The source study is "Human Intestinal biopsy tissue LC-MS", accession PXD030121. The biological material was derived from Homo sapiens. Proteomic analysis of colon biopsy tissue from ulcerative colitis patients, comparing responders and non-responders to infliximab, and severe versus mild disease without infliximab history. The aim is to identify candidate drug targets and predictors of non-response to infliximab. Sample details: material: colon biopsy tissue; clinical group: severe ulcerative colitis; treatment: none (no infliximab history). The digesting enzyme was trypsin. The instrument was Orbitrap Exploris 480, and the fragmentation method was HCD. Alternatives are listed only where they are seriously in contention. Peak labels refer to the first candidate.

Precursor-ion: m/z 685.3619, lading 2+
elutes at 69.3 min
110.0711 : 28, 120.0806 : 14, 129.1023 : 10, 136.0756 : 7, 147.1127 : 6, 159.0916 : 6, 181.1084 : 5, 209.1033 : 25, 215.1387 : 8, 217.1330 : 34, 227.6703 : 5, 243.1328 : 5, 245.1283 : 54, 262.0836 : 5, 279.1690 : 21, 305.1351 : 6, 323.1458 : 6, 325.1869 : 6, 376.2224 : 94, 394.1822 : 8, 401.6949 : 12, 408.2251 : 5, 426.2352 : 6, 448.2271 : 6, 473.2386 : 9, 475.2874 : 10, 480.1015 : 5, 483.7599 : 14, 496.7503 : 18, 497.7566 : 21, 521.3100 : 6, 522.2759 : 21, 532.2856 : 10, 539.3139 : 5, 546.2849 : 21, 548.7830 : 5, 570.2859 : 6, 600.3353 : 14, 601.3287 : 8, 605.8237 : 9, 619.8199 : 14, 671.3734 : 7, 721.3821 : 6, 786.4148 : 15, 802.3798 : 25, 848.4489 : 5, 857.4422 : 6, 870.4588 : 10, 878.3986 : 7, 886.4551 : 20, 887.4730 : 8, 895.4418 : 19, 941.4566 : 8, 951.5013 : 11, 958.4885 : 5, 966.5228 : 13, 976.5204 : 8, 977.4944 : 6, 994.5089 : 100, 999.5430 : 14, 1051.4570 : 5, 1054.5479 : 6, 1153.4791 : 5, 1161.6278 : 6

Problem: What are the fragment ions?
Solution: 279.1690 y2 | 376.2224 y3 | 475.2874 y4 | 848.4489 y7 | 1161.6278 y10 | 209.1033 b2 | 323.1458 b3 | 394.1822 b4 | 522.2759 b5 | 895.4418 b8 | 448.2271 b8++ | 994.5089 b9 | 497.7566 b9++ | 546.2849 b10++ | 619.8199 b11++ | 305.1351 b3-H2O | 181.1084 a2 | 217.1330 PF-CO internal | 245.1283 PF internal | 473.2386 PFEV internal | 110.0711 imm. H | 120.0806 imm. F

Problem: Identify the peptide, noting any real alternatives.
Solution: {"HANAKPFEVPFL": "confident"}

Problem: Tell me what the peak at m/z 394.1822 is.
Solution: m/z 394.1822 is due to b4, that is, the first 4 residues (HANA), charge 1+.

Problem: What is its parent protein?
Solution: ADP-sugar pyrophosphatase (NUDT5, Q9UKK9), residues 206 to 217.